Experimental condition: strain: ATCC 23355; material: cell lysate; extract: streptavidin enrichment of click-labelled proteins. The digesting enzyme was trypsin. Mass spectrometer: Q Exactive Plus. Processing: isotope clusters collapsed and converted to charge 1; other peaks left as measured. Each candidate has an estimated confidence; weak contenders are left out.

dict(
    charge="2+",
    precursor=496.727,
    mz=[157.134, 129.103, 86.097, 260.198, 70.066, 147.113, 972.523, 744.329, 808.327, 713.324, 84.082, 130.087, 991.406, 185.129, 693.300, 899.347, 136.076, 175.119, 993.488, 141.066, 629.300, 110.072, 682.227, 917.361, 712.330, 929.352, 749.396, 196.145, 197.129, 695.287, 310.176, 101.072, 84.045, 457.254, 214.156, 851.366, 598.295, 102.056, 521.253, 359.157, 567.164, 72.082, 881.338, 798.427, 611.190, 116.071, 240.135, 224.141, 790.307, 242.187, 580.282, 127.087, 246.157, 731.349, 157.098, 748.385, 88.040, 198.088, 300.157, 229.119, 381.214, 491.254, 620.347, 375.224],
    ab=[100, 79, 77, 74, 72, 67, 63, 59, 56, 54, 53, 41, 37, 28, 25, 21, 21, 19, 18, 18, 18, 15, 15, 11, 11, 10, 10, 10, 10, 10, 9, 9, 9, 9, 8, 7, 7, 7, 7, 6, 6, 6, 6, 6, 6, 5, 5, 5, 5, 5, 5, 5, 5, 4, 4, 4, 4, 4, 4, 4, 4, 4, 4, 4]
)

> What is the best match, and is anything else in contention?
ALDGDM[Oxidation]QAR
Reliability: secure, 99%
Other possibilities: none close

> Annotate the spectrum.
157.134 is a_2, 86.097 is imm L/I, 744.329 is y_7-64, 808.327 is y_7, 185.129 is b_2, 693.300 is y_6, 175.119 is y_1, 629.300 is y_6-64, 101.072 is imm Q, 84.045 is imm Q-17, 457.254 is y_4-64, 521.253 is y_4, 246.157 is y_2, 88.040 is imm D, 300.157 is b_3

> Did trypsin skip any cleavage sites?
Missed sites: 0.